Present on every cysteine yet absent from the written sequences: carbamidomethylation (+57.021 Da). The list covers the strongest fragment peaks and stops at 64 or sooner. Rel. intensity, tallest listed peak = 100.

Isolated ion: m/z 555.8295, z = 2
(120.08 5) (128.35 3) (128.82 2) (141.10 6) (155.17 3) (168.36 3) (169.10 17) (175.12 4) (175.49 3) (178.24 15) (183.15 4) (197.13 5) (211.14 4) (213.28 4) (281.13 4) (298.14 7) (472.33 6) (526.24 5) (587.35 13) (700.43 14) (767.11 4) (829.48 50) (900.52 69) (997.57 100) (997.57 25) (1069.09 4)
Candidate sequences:
- IPAELDALLR [near certain, 99%]
Modifications: none
Chemical formula: C50H87N13O15
Precursor mass error: -0.0 ppm
Cleavages seen: 7 of 9
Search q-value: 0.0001
Protein: SH3 and multiple ankyrin repeat domains protein 3 (LOC113501644, A0A7E5WDW5)
Location: 387-396
Residues whose order the peaks leave open: A7-L9
Ion assignments:
y1+ 175.12
y4+ 472.33
y5+ 587.35
y6+ 700.43
y7+ 829.48
y8+ 900.52
y9+ 997.57
b2+ 211.14
a2+ 183.15
int(PA-CO) 141.10
int(PA) 169.10
int(PAE) 298.14

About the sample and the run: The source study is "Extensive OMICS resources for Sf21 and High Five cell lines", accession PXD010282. The study's record names Spodoptera frugiperda and Trichoplusia ni. Digestion was done with trypsin. Fragment peaks have been charge-reduced to 1+ wherever their charge could be determined.